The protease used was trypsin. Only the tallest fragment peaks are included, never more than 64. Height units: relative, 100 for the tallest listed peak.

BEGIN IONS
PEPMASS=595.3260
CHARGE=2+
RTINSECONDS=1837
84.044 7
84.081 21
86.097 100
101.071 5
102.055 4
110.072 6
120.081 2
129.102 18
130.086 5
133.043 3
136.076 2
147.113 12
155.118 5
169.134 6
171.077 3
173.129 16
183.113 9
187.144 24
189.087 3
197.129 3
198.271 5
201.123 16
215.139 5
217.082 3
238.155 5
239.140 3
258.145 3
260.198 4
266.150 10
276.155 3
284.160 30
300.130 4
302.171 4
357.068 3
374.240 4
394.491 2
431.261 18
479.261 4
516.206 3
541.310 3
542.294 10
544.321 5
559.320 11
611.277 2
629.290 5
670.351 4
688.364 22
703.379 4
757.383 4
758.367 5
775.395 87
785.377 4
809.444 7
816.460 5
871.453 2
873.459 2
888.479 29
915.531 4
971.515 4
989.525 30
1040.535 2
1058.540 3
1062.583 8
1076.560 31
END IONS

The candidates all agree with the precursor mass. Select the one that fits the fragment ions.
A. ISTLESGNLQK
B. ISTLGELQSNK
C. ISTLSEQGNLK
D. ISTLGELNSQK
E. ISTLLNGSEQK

The peptide is ISTLSEQGNLK (C). The b and y ions that match come to 9 for A, 7 for B, 12 for C, 7 for D and 7 for E.

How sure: 99%
Assigned peaks: 84.044 immonium E-H2O, 84.081 immonium K-NH3, 86.097 immonium L/I, 101.071 immonium Q, 102.055 immonium E, 129.102 y1-H2O, 130.086 y1-NH3, 147.113 y1, 171.077 internal ST-H2O, 173.129 a2, 183.113 b2-H2O, 187.144 internal TL-CO, 189.087 internal ST, 197.129 internal TL-H2O, 201.123 b2, 215.139 internal TL, 217.082 internal SE, 260.198 y2, 284.160 b3-H2O, 300.130 internal QGN, 302.171 b3, 374.240 y3, 431.261 y4, 542.294 y5-NH3, 559.320 y5, 670.351 y6-H2O, 688.364 y6, 757.383 y7-H2O, 758.367 y7-NH3, 775.395 y7, 871.453 y8-NH3, 888.479 y8, 971.515 y9-H2O, 989.525 y9, 1058.540 y10-H2O, 1076.560 y10
Likely interfering peptide: KGPVTGYIVEK (2+, m/z 595.85): 276.155 y2, 703.379 b7, 809.444 y7, 816.460 b8, 915.531 b9, 1062.583 y10